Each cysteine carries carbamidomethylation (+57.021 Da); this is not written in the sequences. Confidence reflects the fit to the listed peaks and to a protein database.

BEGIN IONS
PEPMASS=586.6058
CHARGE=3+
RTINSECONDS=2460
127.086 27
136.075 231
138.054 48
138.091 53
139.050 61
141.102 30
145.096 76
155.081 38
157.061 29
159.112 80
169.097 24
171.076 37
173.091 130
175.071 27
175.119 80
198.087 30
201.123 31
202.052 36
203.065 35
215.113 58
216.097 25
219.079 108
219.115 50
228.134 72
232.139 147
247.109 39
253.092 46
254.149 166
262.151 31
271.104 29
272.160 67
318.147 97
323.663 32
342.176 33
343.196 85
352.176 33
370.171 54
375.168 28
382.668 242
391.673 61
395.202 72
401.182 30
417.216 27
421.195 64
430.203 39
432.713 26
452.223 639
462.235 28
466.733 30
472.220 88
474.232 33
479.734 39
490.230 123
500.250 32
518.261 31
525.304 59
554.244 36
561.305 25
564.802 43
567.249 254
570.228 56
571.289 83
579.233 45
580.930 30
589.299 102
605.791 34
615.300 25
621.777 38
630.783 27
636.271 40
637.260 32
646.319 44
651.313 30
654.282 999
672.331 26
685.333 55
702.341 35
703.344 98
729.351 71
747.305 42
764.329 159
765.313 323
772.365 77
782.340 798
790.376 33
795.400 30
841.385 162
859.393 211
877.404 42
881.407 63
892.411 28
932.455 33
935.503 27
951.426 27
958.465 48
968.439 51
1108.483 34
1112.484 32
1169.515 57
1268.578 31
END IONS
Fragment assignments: 175.119 y1; 232.139 y2; 395.202 y3; 452.223 y4; 567.249 y5; 654.282 y6; 782.340 y7; 391.673 y7++; 881.407 y8; 968.439 y9; 1112.484 y11; 1169.515 y12; 1268.578 y13; 173.091 b2; 272.160 b3; 343.196 b4; 490.230 b5; 589.299 b6; 646.319 b7; 703.344 b8; 790.376 b9; 877.404 b10; 215.113 y2-NH3; 636.271 y6-H2O; 637.260 y6-NH3; 764.329 y7-H2O; 765.313 y7-NH3; 382.668 y7-H2O++; 155.081 b2-H2O; 254.149 b3-H2O; 472.220 b5-H2O; 525.304 b6-CH4SO; 571.289 b6-H2O; 685.333 b8-H2O; 772.365 b9-H2O; 859.393 b10-H2O; 958.465 b11-H2O; 145.096 a2; 462.235 a5; 561.305 a6; 580.930 parent-NH3+++; 157.061 internal SS-H2O; 175.071 internal SS; 198.087 internal QS-H2O; 201.123 internal TV; 203.065 internal SN(deam); 216.097 internal QS; 219.079 internal AM(ox); 219.115 internal M(ox)V-CO; 228.134 internal VQ; 247.109 internal M(ox)V; 318.147 internal VAM(ox); 375.168 internal AM(ox)VG; 417.216 internal VAM(ox)V; 136.075 Imm-Y
Best hit: ATVAM(ox)VGGSSVQSN(deam)GYGR, 0.99
Mods: oxidation on M5 and deamidation on N14; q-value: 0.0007; From protein: Copper resistance protein CopC/CopD (NVIE_014310, A0A060HR63); Neutral mass: 1756.796 Da; Residues whose order the peaks leave open: A1-T2

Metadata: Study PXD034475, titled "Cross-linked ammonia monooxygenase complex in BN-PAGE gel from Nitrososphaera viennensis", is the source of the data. The sample is from Nitrososphaera viennensis EN76. Proteins were digested with trypsin. Acquisition: HCD on Q Exactive HF.